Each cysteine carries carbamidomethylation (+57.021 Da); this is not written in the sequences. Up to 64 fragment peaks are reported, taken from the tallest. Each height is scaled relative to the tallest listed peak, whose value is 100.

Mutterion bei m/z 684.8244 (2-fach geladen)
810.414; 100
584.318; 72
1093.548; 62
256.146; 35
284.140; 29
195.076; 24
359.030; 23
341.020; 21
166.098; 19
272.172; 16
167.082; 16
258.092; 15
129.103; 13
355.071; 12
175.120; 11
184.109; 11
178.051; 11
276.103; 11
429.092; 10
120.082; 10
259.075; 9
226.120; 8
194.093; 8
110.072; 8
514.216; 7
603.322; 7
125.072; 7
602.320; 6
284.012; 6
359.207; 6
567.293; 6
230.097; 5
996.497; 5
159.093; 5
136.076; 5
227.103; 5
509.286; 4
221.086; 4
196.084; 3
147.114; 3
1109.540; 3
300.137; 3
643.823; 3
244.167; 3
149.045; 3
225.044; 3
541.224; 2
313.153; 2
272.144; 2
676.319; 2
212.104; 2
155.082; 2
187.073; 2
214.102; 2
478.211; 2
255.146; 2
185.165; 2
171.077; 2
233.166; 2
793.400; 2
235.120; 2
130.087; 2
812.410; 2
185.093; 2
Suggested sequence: QM(ox)PWPEPQSPR (prob. 99%)
PTMs: oxidation on M2; Elemental formula: C60H89N17O18S; Intensity explained: 61%; Backbone bonds with an ion: 7 of 10; Observed mass: 1367.634 Da; Order not shown by the fragments: Q1-M2, P5-E6, P7-Q8
Peak annotations: {"159.09": "imm W", "167.08": "int SP-H2O", "175.12": "y1", "185.09": "int SP", "212.10": "b2-CH4SO", "226.12": "int PQ", "227.10": "int PE", "255.15": "y2-NH3", "256.15": "int PW-CO", "258.09": "b2-H2O", "259.08": "b2-NH3", "272.17": "y2", "276.10": "b2", "284.14": "int PW", "313.15": "int PQS", "359.21": "y3", "541.22": "b4-H2O", "567.29": "y5-NH3", "584.32": "y5", "676.32": "parent-NH3++", "810.41": "y7", "996.50": "y8", "1093.55": "y9"}

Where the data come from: Material from Homo sapiens was analysed. Enzyme used for proteolysis: trypsin. Frag. method: HCD.